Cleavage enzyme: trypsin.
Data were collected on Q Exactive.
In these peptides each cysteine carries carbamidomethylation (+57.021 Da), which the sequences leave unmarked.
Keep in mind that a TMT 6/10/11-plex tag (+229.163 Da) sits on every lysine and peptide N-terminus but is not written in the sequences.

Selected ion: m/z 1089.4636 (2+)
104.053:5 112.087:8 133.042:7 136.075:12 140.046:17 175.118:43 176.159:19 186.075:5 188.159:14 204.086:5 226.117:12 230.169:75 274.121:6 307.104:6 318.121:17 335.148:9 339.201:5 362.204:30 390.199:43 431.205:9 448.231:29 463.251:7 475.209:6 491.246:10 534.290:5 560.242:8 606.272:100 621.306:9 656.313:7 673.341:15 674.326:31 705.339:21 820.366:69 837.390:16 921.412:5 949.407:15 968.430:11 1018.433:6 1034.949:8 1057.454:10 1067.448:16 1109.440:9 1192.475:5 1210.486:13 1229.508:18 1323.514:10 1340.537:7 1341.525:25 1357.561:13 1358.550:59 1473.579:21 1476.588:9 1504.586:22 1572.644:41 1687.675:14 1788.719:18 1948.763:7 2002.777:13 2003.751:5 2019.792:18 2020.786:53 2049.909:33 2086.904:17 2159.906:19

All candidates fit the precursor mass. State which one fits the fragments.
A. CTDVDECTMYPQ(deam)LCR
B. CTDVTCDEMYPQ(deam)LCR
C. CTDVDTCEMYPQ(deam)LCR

The answer is A.

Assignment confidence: high
Marked peaks: 104.053 = imm M | 112.087 = imm R-NH3 | 133.042 = imm C(cam) | 136.075 = imm Y | 175.118 = y1 | 230.169 = whole tag | 274.121 = internal LC | 318.121 = y2-NH3 | 335.148 = y2 | 362.204 = a1 | 390.199 = b1 | 431.205 = y3-NH3 | 448.231 = y3 | 463.251 = a2 | 491.246 = b2 | 560.242 = y4-NH3 | 606.272 = b3 | 674.326 = y5 | 705.339 = b4 | 820.366 = b5 | 837.390 = y6 | 921.412 = a6 | 949.407 = b6 | 968.430 = y7 | 1109.440 = b7 | 1192.475 = b8-H2O | 1210.486 = b8 | 1229.508 = y9 | 1323.514 = b9-H2O | 1340.537 = y10-H2O | 1341.525 = b9 | 1358.550 = y10 | 1473.579 = y11 | 1476.588 = a10 | 1504.586 = b10 | 1572.644 = y12 | 1687.675 = y13 | 1788.719 = y14